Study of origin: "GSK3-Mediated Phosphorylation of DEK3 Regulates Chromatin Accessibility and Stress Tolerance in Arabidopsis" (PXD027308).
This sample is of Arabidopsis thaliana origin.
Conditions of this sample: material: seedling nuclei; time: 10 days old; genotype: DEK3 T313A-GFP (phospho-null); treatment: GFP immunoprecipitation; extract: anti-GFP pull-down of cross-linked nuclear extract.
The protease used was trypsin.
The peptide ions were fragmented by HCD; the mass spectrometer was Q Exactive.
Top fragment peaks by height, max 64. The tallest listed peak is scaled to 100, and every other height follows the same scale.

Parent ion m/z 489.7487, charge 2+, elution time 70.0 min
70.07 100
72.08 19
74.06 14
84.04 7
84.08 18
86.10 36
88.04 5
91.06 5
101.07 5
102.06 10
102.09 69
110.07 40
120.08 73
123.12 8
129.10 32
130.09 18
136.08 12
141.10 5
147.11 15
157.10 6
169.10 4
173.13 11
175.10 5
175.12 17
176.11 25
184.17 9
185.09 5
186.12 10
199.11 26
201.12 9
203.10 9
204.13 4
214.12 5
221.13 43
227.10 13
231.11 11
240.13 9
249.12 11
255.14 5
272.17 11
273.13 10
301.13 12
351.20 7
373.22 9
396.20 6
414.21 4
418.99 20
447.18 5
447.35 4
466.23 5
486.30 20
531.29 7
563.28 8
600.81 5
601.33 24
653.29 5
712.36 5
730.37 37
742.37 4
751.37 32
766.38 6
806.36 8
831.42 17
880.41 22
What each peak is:
- 70.07: immonium P
- 74.06: immonium T
- 84.04: immonium E-H2O
- 86.10: immonium L/I
- 88.04: immonium D
- 102.06: immonium E
- 120.08: immonium F
- 175.12: y(1)+
- 199.11: internal TP
- 221.13: a(2)+
- 231.11: b(2)-H2O+
- 249.12: b(2)+
- 255.14: y(2)-NH3+
- 272.17: y(2)+
- 373.22: y(3)+
- 486.30: y(4)+
- 601.33: y(5)+
- 712.36: y(6)-H2O+
- 730.37: y(6)+
- 831.42: y(7)+
Putative peptide: FTEDLTPR
Estimated probability: 99%
Monoisotopic mass: 977.4818 Da
Explained intensity: 47%
Cleavages seen: 7 of 7
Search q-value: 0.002
Neutral mass: 977.483 Da
Cleavage: one end was not made by the enzyme
Residues the ladder does not order: none